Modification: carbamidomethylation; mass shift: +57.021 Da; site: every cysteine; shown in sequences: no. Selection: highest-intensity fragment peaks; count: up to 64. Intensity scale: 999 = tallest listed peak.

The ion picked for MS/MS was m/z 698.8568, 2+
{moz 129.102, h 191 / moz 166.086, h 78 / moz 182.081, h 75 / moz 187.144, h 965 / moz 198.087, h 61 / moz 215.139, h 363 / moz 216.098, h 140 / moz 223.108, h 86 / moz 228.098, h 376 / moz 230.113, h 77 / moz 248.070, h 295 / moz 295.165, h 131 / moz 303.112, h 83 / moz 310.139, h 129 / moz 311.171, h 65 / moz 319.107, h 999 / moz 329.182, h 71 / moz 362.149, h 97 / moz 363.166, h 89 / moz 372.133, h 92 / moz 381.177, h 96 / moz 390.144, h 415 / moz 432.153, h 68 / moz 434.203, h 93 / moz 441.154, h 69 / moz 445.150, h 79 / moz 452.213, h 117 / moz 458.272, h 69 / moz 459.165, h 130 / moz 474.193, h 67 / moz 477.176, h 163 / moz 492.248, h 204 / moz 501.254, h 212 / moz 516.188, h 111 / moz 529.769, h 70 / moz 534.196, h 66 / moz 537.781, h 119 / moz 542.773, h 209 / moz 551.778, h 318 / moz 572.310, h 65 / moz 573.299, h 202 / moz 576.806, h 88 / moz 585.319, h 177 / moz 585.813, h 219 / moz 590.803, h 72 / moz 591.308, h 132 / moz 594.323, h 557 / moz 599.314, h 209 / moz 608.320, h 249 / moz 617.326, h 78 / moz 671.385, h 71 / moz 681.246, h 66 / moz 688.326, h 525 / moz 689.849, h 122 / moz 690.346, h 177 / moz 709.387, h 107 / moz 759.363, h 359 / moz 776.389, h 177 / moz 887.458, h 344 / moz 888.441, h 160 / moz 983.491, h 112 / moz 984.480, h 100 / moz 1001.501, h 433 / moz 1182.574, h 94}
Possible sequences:
  TISRDN[+0.9840]AKNTLY 0.99
Elemental formula: C59H97N17O22
Calculated monoisotopic mass: 1395.6994 Da
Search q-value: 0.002
From protein: Immunoglobulin heavy variable 3-74 (IGHV3-74, A0A0B4J1X5)
Residues: 88-99
Protein's organism: Homo sapiens
Residues whose order the peaks leave open: T1-I2, S3-R4
Annotated peaks:
182.081,y1
187.144,a2
198.087,int(NT-H2O)
215.139,b2
216.098,int(NT)
295.165,y2
311.171,int(NTL-H2O)
329.182,int(NTL)
458.272,b4
474.193,int(SRDN[+0.9840])
492.248,y4-H2O
501.254,b9++
542.773,b10-H2O++
551.778,b10++
573.299,b5
599.314,b11-H2O++
608.320,b11++
688.326,b6
689.849,precursor-H2O++
690.346,precursor-NH3++
709.387,y6
759.363,b7
887.458,b8
983.491,b9-H2O
984.480,b9-NH3
1001.501,b9
1182.574,y10

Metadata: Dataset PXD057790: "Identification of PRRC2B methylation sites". Sample: Homo sapiens. Recorded for this sample: strain: HEK 293T; extract: chymotrypsin digest. Digestion enzyme: chymotrypsin. Acquired on Q Exactive with HCD.